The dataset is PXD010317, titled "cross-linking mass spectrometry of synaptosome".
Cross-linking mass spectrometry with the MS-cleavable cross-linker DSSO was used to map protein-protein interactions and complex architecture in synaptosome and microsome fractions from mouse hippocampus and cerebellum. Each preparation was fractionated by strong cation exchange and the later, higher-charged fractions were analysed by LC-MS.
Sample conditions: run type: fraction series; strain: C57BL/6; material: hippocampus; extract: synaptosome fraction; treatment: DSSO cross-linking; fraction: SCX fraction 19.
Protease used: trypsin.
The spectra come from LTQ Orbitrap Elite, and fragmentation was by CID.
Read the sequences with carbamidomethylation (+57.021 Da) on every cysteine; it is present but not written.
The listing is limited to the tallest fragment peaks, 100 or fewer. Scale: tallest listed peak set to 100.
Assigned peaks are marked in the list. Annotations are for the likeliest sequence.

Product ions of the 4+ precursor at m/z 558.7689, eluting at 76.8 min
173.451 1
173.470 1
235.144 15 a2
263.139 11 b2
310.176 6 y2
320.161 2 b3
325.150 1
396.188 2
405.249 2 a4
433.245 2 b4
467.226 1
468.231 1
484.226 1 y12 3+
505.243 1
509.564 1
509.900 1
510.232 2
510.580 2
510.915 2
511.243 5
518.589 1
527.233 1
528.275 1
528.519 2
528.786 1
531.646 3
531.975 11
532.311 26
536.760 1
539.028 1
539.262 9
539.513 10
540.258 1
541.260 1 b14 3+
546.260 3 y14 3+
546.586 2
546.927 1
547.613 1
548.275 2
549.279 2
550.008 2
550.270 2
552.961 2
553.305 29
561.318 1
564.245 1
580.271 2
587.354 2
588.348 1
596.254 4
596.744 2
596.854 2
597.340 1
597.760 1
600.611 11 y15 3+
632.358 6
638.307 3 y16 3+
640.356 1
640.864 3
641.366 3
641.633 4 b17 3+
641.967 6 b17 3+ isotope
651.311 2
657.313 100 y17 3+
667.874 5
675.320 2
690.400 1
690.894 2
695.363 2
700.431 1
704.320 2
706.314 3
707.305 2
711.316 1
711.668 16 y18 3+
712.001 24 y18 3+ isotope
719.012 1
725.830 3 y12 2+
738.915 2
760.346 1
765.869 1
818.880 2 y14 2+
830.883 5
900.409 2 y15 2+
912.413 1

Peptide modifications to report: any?
None to report.

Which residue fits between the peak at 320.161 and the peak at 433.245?
Peak-to-peak difference 113.084; matches leucine or isoleucine (L/I), residue mass 113.084.

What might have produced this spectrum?
VYGLYSVTNSREHDTAEYK
Conf.: 0.99
Runners-up: -

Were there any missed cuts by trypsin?
Missed cleavages: 1; C-terminal to R11.